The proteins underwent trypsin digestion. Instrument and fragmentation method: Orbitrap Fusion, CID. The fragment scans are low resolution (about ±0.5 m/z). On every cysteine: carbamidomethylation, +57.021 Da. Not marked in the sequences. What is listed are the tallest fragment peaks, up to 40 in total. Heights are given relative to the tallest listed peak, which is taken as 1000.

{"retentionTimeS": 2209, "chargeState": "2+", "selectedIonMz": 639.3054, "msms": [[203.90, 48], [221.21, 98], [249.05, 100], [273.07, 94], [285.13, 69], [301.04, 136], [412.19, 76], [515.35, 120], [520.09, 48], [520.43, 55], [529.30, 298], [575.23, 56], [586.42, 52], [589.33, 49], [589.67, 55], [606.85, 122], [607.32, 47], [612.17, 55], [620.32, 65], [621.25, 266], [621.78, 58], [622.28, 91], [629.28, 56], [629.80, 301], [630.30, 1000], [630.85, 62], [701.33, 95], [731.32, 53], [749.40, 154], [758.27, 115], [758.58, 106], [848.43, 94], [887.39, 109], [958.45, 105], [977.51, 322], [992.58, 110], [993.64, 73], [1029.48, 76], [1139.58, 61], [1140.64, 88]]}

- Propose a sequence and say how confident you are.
    TFAAEGATPQER	very strong, 99%

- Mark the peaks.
  221.21 [a2] | 249.05 [b2] | 515.35 [y10++] | 520.09 [b5] | 529.30 [y4] | 620.32 [a7] | 701.33 [y6] | 731.32 [b8-H2O] | 749.40 [b8] | 758.27 [y7] | 887.39 [y8] | 958.45 [y9] | 1029.48 [y10]

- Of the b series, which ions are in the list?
  b2, b5 and b8.

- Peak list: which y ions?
  y4, y6, y7, y8, y9 and y10.

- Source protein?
  Uncharacterized protein (AB1Y20_012749, A0AB34IIR4), residues 384 to 395.